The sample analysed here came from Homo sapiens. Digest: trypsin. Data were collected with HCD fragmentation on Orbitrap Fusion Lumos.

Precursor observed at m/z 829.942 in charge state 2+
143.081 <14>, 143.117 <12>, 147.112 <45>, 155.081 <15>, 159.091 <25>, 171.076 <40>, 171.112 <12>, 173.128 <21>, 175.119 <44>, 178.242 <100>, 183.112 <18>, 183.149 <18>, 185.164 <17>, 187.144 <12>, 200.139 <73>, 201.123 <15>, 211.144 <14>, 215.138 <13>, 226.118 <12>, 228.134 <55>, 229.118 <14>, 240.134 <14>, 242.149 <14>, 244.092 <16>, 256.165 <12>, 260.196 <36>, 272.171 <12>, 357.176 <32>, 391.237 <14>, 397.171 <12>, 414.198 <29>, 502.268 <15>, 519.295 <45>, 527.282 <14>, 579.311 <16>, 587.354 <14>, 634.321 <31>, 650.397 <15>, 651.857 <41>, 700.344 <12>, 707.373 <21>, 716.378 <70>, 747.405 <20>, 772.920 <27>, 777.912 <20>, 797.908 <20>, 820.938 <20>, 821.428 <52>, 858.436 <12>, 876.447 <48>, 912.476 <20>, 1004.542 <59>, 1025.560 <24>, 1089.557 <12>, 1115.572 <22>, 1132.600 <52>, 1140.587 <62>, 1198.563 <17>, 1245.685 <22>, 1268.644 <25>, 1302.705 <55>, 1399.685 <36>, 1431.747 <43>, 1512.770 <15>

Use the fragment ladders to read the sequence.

The precursor at m/z 829.942, charge 2+, has a neutral mass of 1657.869 Da.

y series from the C-terminal end, starting value H2O + H+ (19.018):
y1 147.112: +128.094 = K
y2 260.196: +113.084 = L/I
y3 391.237: +131.041 = M
y4 519.295: +128.058 = Q
y5 634.321: +115.026 = D
y6 747.405: +113.084 = L/I
y7 876.447: +129.042 = E
y8 1004.542: +128.095 = K
y9 1132.600: +128.058 = Q
y10 1245.685: +113.085 = L/I
y11 1302.705: +57.020 = G
y12 1431.747: +129.042 = E
From the final y ion to the full peptide (MH+): 227.13 = a mass that would fit A + R, or L/I + N, or Q + V

b ladder from the N-terminus, baseline proton = 1.007:
b2 228.134: +227.127 = a mass that would fit A + R, or L/I + N, or Q + V
b3 357.176: +129.042 = E
b4 414.198: +57.022 = G
b5 527.282: +113.084 = L/I
b? 912.476: +385.194 = a gap of unknown composition
b? 1025.560: +113.084 = L/I
b? 1140.587: +115.027 = D
b? 1268.644: +128.057 = Q
b? 1399.685: +131.041 = M
b? 1512.770: +113.085 = L/I
MH+ less water exceeds the last b ion by 128.10, corresponding to K

That gives {227.127}EGLQKELDQMLK; these steps do not settle the rest. I and L are not distinguished.

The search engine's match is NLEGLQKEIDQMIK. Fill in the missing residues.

227.127 = NL (calculated 227.127)
Peptide mass: 1657.871 Da (calculated).

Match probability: 99%
What each peak is:
mz,ion
143.117,GL-CO internal
147.112,y1+
171.112,GL internal
200.139,a2+
201.123,ID-CO internal
228.134,b2+
229.118,ID internal
242.149,LQ internal
244.092,DQ internal
260.196,y2+
357.176,b3+
391.237,y3+
397.171,b4-NH3+
414.198,b4+
502.268,y4-NH3+
519.295,y4+
527.282,b5+
634.321,y5+
651.857,y11++
700.344,b12++
707.373,y12-H2O++
716.378,y12++
747.405,y6+
772.920,y13++
820.938,precursor-H2O++
821.428,precursor-NH3++
858.436,y7-H2O+
876.447,y7+
912.476,b8+
1004.542,y8+
1025.560,b9+
1115.572,y9-NH3+
1132.600,y9+
1140.587,b10+
1245.685,y10+
1268.644,b11+
1302.705,y11+
1399.685,b12+
1431.747,y12+
1512.770,b13+